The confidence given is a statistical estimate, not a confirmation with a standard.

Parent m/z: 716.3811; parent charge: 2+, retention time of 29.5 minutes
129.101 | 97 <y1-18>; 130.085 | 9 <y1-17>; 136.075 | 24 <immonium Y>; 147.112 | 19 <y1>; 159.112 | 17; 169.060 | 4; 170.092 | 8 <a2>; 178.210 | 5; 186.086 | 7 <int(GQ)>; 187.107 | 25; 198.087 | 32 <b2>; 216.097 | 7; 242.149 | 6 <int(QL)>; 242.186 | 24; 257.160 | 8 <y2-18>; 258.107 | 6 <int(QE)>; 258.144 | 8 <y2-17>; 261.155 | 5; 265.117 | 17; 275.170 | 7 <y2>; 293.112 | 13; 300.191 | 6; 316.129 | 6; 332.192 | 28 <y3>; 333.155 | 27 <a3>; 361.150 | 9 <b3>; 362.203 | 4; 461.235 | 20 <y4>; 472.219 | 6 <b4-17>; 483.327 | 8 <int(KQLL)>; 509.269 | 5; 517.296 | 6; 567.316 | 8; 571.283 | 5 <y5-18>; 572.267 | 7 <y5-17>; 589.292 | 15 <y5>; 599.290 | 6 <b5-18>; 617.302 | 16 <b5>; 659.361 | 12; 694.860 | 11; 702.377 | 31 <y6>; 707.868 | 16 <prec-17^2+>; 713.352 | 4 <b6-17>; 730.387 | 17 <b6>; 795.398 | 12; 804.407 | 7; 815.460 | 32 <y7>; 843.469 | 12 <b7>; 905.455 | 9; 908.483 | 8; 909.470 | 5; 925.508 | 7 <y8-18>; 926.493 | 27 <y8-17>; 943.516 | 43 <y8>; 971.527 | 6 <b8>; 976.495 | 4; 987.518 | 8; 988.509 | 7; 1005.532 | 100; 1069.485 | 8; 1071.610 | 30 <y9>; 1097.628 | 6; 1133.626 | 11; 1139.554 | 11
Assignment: (+26.02)-NGYKQLLQEGQK, high, 90%
Modified residues: an acetaldehyde adduct on the N-terminus
Calculated monoisotopic mass: 1430.7518 Da
Mass error: -2.9 ppm
Bonds covered: 10 of 11
Protein: Alginate export domain-containing protein (Fjoh_4630, A5FAZ5)
Species: Flavobacterium johnsoniae
Residues the ladder does not order: N1-G2

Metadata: Taxon: Flavobacterium johnsoniae UW101. Conditions of this sample: strain: UW101; extract: SDS-PAGE gel bands, trypsin digest. Cleaved with trypsin. The peptides were measured on Orbitrap Fusion Lumos.